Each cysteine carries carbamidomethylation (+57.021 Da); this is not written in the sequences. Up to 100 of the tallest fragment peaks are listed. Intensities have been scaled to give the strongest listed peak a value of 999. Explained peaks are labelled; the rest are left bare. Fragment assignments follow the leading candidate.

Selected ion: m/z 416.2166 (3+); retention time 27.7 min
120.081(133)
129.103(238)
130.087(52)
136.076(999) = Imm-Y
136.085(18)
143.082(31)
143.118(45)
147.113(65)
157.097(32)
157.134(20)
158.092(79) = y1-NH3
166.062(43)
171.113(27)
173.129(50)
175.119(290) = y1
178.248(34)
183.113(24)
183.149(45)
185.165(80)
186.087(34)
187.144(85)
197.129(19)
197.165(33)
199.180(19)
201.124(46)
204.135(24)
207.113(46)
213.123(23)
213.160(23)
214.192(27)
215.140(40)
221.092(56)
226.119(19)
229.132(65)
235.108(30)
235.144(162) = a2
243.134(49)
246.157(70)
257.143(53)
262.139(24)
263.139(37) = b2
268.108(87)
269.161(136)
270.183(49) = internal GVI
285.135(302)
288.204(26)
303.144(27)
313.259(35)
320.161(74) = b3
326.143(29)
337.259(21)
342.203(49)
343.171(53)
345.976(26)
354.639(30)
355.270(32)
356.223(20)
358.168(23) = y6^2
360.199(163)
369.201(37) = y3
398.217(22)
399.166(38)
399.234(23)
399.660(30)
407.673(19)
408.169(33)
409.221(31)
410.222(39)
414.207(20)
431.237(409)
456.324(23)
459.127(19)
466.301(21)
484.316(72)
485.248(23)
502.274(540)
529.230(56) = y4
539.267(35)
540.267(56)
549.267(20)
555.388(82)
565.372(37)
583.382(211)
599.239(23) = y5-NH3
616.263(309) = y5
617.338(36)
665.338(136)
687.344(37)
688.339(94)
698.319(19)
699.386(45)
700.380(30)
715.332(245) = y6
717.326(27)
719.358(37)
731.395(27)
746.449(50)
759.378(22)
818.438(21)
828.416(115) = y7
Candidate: VYGVIVSCGHR (99%)
Chemical formula: C54H87N17O15S; Monoisotopic mass: 1245.6288 Da; Precursor error: -0.7 ppm; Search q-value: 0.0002; Observed mass: 1245.628 Da; Stretches of unproven order: V1-Y2, G9-H10
Likely interfering peptide: KIIEVYAANAR, 3+, precursor 416.58. Ions: y2 = 246.157 | b3 = 355.270 | y3 = 360.199 | y4 = 431.237 | b4 = 484.316 | y5 = 502.274 | b5 = 583.382 | y6 = 665.338 | b6 = 746.449

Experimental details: Species sampled: Moorella thermoacetica ATCC 39073. Recorded for this sample: strain: ATCC 39073. The enzyme used for digestion was trypsin. The mass spectrometer used was Orbitrap Fusion Lumos, with HCD as the fragmentation method.